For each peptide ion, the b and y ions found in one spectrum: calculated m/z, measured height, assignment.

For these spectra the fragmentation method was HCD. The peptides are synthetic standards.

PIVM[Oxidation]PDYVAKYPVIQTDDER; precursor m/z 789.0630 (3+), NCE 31
* {175.119, 0.21} (y1)
* {211.144, 0.40} (b2)
* {304.162, 0.49} (y2)
* {310.213, 0.23} (b3)
* {419.188, 0.10} (y3)
* {457.248, 0.23} (b4)
* {536.767, 0.14} (y9++)
* {618.299, 0.08} (y10++)
* {635.263, 0.09} (y5)
* {669.328, 0.05} (b6)
* {763.322, 0.22} (y6)
* {832.391, 0.09} (b7)
* {876.406, 0.30} (y7)
* {931.459, 0.16} (b8)
* {954.971, 0.19} (y16++)
* {975.474, 0.16} (y8)
* {1002.496, 0.13} (b9)
* {1072.527, 1.00} (y9)
* {1078.022, 0.03} (y18++)
* {1130.591, 0.05} (b10)
* {1134.564, 0.04} (y19++)
* {1235.590, 0.22} (y10)
* {1363.685, 0.08} (y11)
* {1434.722, 0.06} (y12)

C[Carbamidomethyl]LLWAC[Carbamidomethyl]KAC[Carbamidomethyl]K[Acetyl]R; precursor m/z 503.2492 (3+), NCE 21
* {175.119, 0.01} (y1)
* {274.122, 0.20} (b2)
* {352.697, 0.01} (y5++)
* {387.206, 0.11} (b3)
* {432.713, 0.06} (y6++)
* {468.231, 0.24} (y7++)
* {505.255, 0.02} (y3)
* {561.271, 0.54} (y8++)
* {573.285, 0.02} (b4)
* {576.292, 0.04} (y4)
* {617.813, 1.00} (y9++)
* {674.355, 0.07} (y10++)
* {935.455, 0.01} (y7)

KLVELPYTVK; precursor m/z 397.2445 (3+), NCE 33
* {147.113, 0.80} (y1)
* {242.186, 0.16} (b2)
* {246.181, 0.39} (y2)
* {304.176, 0.51} (y5++)
* {341.255, 0.32} (b3)
* {347.229, 0.61} (y3)
* {470.297, 0.79} (b4)
* {510.292, 0.71} (y4)
* {583.381, 0.37} (b5)
* {607.345, 1.00} (y5)

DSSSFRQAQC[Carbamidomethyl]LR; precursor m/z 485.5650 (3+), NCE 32
* {175.119, 0.13} (y1)
* {203.066, 0.10} (b2)
* {288.203, 0.02} (y2)
* {448.234, 0.11} (y3)
* {466.248, 0.05} (y7++)
* {539.782, 0.22} (y8++)
* {576.292, 0.09} (y4)
* {583.298, 0.53} (y9++)
* {626.814, 1.00} (y10++)
* {647.329, 0.06} (y5)
* {670.330, 0.16} (y11++)
* {680.300, 0.02} (b6)
* {775.388, 0.05} (y6)
* {808.358, 0.03} (b7)

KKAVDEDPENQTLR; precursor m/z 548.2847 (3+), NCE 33
* {129.102, 0.24} (b2++)
* {175.119, 0.23} (y1)
* {257.197, 0.10} (b2)
* {259.158, 0.01} (y4++)
* {271.668, 0.03} (b5++)
* {288.203, 0.12} (y2)
* {316.180, 0.03} (y5++)
* {328.234, 0.05} (b3)
* {336.190, 0.03} (b6++)
* {389.251, 0.34} (y3)
* {393.703, 0.28} (b7++)
* {427.303, 0.11} (b4)
* {429.227, 1.00} (y7++)
* {442.230, 0.09} (b8++)
* {486.741, 0.02} (y8++)
* {506.751, 0.08} (b9++)
* {517.309, 0.30} (y4)
* {542.330, 0.11} (b5)
* {563.772, 0.03} (b10++)
* {627.802, 0.01} (b11++)
* {631.352, 0.81} (y5)
* {658.310, 0.07} (y11++)
* {671.372, 0.10} (b6)
* {757.876, 0.02} (y13++)
* {760.395, 0.26} (y6)
* {786.399, 0.46} (b7)
* {857.448, 0.29} (y7)
* {972.474, 0.02} (y8)
* {1012.495, 0.03} (b9)

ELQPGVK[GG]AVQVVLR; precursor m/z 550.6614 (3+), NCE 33
* {175.119, 0.08} (y1)
* {243.134, 0.05} (b2)
* {288.203, 0.07} (y2)
* {371.193, 0.05} (b3)
* {387.271, 0.15} (y3)
* {486.340, 0.24} (y4)
* {513.825, 0.09} (y8++)
* {563.359, 0.04} (y9++)
* {591.870, 0.03} (y10++)
* {614.398, 0.35} (y5)
* {624.335, 0.01} (b6)
* {640.396, 1.00} (y11++)
* {713.467, 0.14} (y6)
* {784.504, 0.20} (y7)
* {1026.642, 0.06} (y8)
* {1125.710, 0.01} (y9)
* {1182.732, 0.03} (y10)

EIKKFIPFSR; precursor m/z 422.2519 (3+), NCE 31
* {175.119, 0.11} (y1)
* {243.134, 0.06} (b2)
* {253.640, 0.39} (y4++)
* {262.151, 0.08} (y2)
* {323.700, 0.02} (b5++)
* {371.229, 0.03} (b3)
* {380.242, 0.05} (b6++)
* {409.219, 0.27} (y3)
* {447.763, 0.02} (y7++)
* {499.324, 0.04} (b4)
* {502.302, 0.04} (b8++)
* {506.272, 1.00} (y4)
* {511.811, 0.04} (y8++)
* {619.356, 0.04} (y5)
* {646.392, 0.17} (b5)
* {759.476, 0.03} (b6)
* {766.425, 0.06} (y6)
* {894.520, 0.03} (y7)

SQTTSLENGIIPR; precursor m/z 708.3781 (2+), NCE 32
* {175.119, 0.09} (y1)
* {216.098, 0.78} (b2)
* {272.172, 0.78} (y2)
* {317.146, 0.20} (b3)
* {385.256, 0.33} (y3)
* {418.193, 0.02} (b4)
* {498.340, 0.05} (y4)
* {555.361, 0.20} (y5)
* {618.309, 0.02} (b6)
* {669.404, 0.42} (y6)
* {798.447, 0.60} (y7)
* {911.531, 0.43} (y8)
* {918.416, 0.02} (b9)
* {998.563, 0.76} (y9)
* {1031.500, 0.04} (b10)
* {1099.611, 0.66} (y10)
* {1200.658, 1.00} (y11)

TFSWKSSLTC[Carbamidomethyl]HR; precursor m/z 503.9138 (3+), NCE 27
* {175.119, 0.05} (y1)
* {249.123, 0.13} (b2)
* {287.132, 0.04} (y4++)
* {312.178, 0.03} (y2)
* {336.155, 0.02} (b3)
* {494.753, 0.21} (y8++)
* {573.256, 0.16} (y4)
* {587.793, 0.13} (y9++)
* {631.309, 1.00} (y10++)
* {686.340, 0.04} (y5)
* {704.843, 0.14} (y11++)
* {773.372, 0.08} (y6)
* {860.404, 0.20} (y7)
* {988.499, 0.05} (y8)

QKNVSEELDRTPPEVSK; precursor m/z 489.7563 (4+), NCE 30
* {147.113, 0.28} (y1)
* {234.145, 0.52} (y2)
* {235.640, 0.03} (b4++)
* {257.161, 0.05} (b2)
* {328.684, 0.09} (y6++)
* {333.213, 0.24} (y3)
* {371.204, 0.11} (b3)
* {457.259, 0.15} (y8++)
* {462.256, 0.20} (y4)
* {470.272, 0.11} (b4)
* {496.251, 0.06} (y13+++)
* {514.772, 0.55} (y9++)
* {559.309, 0.52} (y5)
* {571.314, 1.00} (y10++)
* {600.304, 0.07} (b10++)
* {609.986, 0.05} (y16+++)
* {635.836, 0.88} (y11++)
* {650.828, 0.19} (b11++)
* {656.361, 0.16} (y6)
* {686.347, 0.10} (b6)
* {700.357, 0.23} (y12++)
* {743.873, 0.47} (y13++)
* {793.407, 0.16} (y14++)
* {815.389, 0.11} (b7)